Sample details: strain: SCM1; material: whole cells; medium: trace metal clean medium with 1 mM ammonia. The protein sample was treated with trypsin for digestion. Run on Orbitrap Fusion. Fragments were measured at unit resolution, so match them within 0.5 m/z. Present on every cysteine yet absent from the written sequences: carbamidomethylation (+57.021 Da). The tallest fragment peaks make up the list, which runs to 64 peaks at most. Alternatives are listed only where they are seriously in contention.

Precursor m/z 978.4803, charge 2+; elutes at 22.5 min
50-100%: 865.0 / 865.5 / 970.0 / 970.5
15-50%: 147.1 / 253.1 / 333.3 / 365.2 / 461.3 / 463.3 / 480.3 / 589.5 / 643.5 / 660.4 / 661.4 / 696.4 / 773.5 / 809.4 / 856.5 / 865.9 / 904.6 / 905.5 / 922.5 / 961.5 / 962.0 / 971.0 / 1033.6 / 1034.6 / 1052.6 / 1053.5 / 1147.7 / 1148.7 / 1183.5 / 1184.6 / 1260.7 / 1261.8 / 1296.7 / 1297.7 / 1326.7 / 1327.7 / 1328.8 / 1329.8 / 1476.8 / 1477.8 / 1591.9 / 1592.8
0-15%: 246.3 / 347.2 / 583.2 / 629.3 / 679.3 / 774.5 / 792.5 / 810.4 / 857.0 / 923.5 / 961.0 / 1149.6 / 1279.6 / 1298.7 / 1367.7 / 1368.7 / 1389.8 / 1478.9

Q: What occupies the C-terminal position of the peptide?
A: K, lysine.

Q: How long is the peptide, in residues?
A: 17 amino acid residues.

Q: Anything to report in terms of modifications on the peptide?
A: Nope.

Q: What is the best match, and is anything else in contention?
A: LNHDSELNEMIAQQSVK, probability 0.99

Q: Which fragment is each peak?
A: {"y1": 147.1, "y2": 246.3, "y3": 333.3, "y4": 461.3, "y5": 589.5, "y6": 660.4, "y7": 773.5, "y8": 904.6, "y9": 1033.6, "y10": 1147.7, "y11": 1260.7, "y12": 1389.8, "y13": 1476.8, "y14": 1591.9, "y15++": 865.0, "b3": 365.2, "b4": 480.3, "b6": 696.4, "b7": 809.4, "b8": 923.5, "b9": 1052.6, "b10": 1183.5, "b11": 1296.7, "b12": 1367.7, "y6-NH3": 643.5, "b3-H2O": 347.2, "b4-NH3": 463.3, "b6-NH3": 679.3, "b7-NH3": 792.5, "b11-NH3": 1279.6, "b13-H2O": 1477.8, "y7 isotope": 774.5, "b7 isotope": 810.4, "y10 isotope": 1148.7, "b10 isotope": 1184.6, "b11 isotope": 1297.7, "b12 isotope": 1368.7, "b13-H2O isotope": 1478.9}

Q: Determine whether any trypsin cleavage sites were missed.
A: No.